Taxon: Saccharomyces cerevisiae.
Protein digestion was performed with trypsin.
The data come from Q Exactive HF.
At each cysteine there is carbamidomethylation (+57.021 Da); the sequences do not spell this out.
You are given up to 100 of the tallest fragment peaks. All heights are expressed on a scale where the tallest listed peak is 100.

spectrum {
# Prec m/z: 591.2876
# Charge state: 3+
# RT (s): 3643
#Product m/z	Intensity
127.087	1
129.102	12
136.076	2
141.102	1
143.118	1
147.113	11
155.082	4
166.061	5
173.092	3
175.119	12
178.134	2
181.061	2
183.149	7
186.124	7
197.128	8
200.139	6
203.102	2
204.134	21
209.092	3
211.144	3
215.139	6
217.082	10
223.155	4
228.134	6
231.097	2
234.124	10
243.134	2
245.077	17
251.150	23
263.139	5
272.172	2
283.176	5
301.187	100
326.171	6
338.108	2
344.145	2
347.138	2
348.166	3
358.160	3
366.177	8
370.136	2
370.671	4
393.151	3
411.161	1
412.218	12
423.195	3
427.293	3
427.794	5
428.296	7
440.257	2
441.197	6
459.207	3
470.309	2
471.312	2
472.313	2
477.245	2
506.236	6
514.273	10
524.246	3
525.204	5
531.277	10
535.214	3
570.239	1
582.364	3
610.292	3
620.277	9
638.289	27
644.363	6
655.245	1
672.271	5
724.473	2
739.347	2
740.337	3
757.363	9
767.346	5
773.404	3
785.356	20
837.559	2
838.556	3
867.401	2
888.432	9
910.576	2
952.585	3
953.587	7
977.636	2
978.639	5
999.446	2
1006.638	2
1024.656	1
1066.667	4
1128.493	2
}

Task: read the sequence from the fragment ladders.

The precursor is at m/z 591.2876, its charge is 3+, and its neutral mass is 1770.841 Da.

y series, read from the C-terminus, starting from water plus a proton (19.018):
y1 147.113: +128.095 = K
y2 204.134: +57.021 = G
y3 301.187: +97.053 = P
y5 531.277: +230.090 = a mass that would fit E + T, or M + V
y6 644.363: +113.086 = L/I
y7 773.404: +129.041 = E
y8 888.432: +115.028 = D
Last y ion to whole peptide (MH+): 883.42 = residues left unassigned

b series, N-terminal residue first, counted from a proton (1.007):
b2 251.150: +250.143 = a mass that would fit H + L/I
b3 366.177: +115.027 = D
b4 423.195: +57.018 = G
b5 524.246: +101.051 = T
b6 638.289: +114.043 = N
b7 785.356: +147.067 = F
b9 999.446: +214.090 = a mass that would fit D + V
b10 1128.493: +129.047 = E

Joining the ladders at b 785.356 and y 888.432: 99.07 = V

Putting the steps together: (250.143 Da)DGTNFVDEL(230.090 Da)PGK. This is not a full sequence. L = Leu or Ile.

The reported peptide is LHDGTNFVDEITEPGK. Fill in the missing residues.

250.143: LH, 250.143 by calculation
230.090: TE, 230.090 by calculation
The peptide's calculated mass is 1770.842 Da.

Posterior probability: 0.99
Annotation:
- 127.087: PG-CO internal
- 129.102: y(1)-H2O
- 147.113: y(1)
- 155.082: PG internal
- 186.124: y(2)-H2O
- 197.128: IT-H2O internal
- 203.102: TE-CO internal
- 204.134: y(2)
- 215.139: IT internal
- 217.082: DE-CO internal
- 223.155: a(2)
- 231.097: TE internal
- 243.134: EI internal
- 245.077: DE internal
- 251.150: b(2)
- 283.176: y(3)-H2O
- 301.187: y(3)
- 344.145: VDE internal
- 348.166: b(3)-H2O
- 358.160: DEI internal
- 366.177: b(3)
- 411.161: HDGT internal
- 412.218: y(4)-H2O
- 423.195: b(4)
- 459.207: DEIT internal
- 506.236: b(5)-H2O
- 524.246: b(5)
- 531.277: y(5)
- 610.292: a(6)
- 620.277: b(6)-H2O
- 638.289: b(6)
- 644.363: y(6)
- 757.363: a(7)
- 767.346: b(7)-H2O
- 773.404: y(7)
- 785.356: b(7)
- 867.401: b(8)-NH3
- 888.432: y(8)
- 999.446: b(9)
- 1128.493: b(10)